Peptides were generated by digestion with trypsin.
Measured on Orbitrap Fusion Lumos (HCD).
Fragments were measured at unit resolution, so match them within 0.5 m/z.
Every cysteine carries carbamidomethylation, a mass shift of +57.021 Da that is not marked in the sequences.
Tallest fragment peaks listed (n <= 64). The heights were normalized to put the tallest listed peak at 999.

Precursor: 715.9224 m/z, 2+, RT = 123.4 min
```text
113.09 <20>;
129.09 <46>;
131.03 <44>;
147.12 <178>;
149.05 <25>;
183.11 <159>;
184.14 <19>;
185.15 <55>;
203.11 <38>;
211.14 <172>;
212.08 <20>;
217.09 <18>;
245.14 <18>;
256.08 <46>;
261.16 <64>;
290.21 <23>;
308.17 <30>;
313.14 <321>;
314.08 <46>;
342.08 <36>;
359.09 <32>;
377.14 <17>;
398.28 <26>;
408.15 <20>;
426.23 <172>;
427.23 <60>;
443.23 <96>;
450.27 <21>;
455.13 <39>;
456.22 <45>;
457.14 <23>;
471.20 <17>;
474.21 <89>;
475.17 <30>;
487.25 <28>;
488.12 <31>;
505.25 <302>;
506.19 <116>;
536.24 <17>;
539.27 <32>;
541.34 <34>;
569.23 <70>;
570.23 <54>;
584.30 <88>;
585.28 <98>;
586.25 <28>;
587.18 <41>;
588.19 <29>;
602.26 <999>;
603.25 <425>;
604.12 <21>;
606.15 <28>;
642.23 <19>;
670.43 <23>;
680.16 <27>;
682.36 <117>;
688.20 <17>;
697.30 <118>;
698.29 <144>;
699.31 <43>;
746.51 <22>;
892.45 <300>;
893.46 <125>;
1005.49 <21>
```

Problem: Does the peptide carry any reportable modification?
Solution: Yes. Modification(s): acetylation on the N-terminus.

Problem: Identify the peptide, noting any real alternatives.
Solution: [+42.0106]-AAAGLLPLPAAPQAK (secure)

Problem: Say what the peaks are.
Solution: y1-H2O = 129.09; y1 = 147.12; b2 = 185.15; b3 = 256.08; b4 = 313.14; b5 = 426.23; b5 isotope = 427.23; y4 = 443.23; b6 = 539.27; y6 = 585.28; y6 isotope = 586.25; y7 = 682.36; y9 = 892.45; y9 isotope = 893.46

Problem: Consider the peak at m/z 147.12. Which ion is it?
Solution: m/z 147.12 is y1: the last residue (K), charge 1+.